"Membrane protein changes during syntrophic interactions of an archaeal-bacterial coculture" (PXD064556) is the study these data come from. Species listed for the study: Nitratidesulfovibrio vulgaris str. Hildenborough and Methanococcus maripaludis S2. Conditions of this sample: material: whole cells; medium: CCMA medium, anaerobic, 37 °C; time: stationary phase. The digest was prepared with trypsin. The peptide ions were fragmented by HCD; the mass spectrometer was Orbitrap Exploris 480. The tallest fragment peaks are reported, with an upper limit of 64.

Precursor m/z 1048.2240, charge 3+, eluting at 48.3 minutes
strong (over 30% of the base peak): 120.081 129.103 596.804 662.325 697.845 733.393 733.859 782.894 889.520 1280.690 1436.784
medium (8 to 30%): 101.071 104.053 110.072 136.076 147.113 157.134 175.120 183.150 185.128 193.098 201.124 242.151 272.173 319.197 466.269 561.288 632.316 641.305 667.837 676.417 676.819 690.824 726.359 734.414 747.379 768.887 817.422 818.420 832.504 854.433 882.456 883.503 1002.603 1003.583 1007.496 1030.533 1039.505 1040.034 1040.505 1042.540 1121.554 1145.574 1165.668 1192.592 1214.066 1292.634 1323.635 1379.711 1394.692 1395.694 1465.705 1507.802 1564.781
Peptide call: AIGLSTHSPEQAMAAVAAGVDYIGVGPIFATK
Confidence in the match: 99%
Other candidates: none found
Calculated monoisotopic mass: 3141.6169 Da
Error: +10.6 ppm
Matched intensity: 65%
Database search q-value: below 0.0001
Protein match: Thiamine-phosphate synthase (thiE-1, Q72AA6)
Protein positions: 111-142
Residues the ladder does not order: A1-I2, L4-Q11, V25-I28, A30-T31
Labelled peaks: 101.07 imm(Q); 104.05 imm(M); 110.07 imm(H); 120.08 imm(F); 129.10 y1-H2O; 136.08 imm(Y); 147.11 y1; 157.13 a2; 185.13 b2; 201.12 int. LS; 242.15 b3; 319.20 y3; 466.27 y4; 561.29 b11^2+; 596.80 b12^2+; 662.33 b13^2+; 697.85 b14^2+; 782.89 b16^2+; 818.42 b17^2+; 832.50 y8; 882.46 b19^2+; 889.52 y9; 1002.60 y10; 1042.54 parent-NH3^3+; 1121.55 b11; 1165.67 y11; 1192.59 b12; 1280.69 y12; 1323.64 b13; 1394.69 b14; 1395.69 b14 isotope; 1436.78 y14; 1465.71 b15; 1507.80 y15; 1564.78 b16